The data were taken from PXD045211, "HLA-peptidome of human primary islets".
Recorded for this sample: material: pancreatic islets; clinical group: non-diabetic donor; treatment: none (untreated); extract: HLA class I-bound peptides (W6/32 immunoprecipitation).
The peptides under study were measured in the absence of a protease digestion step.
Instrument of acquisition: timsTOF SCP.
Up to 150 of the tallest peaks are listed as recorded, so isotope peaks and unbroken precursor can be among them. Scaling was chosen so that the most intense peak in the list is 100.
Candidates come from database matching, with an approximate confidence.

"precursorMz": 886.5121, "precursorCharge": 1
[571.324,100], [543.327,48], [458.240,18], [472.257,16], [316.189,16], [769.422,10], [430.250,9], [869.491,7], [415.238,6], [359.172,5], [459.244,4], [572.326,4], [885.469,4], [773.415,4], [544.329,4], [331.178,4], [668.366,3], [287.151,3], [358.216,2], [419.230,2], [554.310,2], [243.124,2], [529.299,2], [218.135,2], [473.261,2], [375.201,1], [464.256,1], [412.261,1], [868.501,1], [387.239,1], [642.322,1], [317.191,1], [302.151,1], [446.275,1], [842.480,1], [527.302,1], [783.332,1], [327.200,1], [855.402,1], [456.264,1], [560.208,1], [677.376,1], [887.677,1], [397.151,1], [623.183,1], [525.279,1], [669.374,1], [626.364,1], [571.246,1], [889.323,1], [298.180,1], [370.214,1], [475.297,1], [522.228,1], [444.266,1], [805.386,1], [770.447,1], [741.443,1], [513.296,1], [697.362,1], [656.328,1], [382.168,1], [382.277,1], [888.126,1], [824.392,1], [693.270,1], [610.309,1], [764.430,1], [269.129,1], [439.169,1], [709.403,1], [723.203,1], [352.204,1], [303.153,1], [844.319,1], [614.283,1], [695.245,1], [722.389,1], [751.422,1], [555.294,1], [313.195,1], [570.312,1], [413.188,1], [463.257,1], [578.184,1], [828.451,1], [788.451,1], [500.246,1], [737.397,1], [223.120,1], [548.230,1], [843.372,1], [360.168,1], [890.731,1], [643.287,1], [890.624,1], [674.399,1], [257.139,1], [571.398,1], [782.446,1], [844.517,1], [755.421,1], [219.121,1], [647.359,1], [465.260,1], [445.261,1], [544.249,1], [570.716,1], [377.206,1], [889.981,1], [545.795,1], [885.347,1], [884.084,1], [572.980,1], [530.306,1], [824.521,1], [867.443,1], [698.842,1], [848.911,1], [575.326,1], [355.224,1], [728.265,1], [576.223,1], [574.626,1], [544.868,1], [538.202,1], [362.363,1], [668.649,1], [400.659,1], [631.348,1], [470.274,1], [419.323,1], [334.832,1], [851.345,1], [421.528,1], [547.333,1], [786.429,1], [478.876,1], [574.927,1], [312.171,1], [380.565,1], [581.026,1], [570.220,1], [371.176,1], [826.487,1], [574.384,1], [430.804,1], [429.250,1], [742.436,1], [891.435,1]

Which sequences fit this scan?
LPFGGVPTV
Confidence in the match: 99%

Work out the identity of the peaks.
y3-H2O 298.180, internal PFG 302.151, y3 316.189, y3 isotope 317.191, b3 358.216, internal PFGG 359.172, a4 387.239, b4 415.238, a5 444.266, internal PFGGV 458.240, internal PFGGV isotope 459.244, b5 472.257, b5 isotope 473.261, y6 529.299, y6 isotope 530.306, a6 543.327, a6 isotope 544.329, internal PFGGVP 555.294, b6 571.324, b6 isotope 572.326, b7 668.366, b7 isotope 669.374, b8-H2O 751.422, y8-H2O 755.421, b8 769.422, y8 773.415, p-H2O 868.501, p-NH3 869.491

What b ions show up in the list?
b3, b4, b5, b6, b7 and b8.

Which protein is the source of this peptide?
Mechanosensitive cation channel TMEM63B (TMEM63B, Q5T3F8), residues 36 to 44.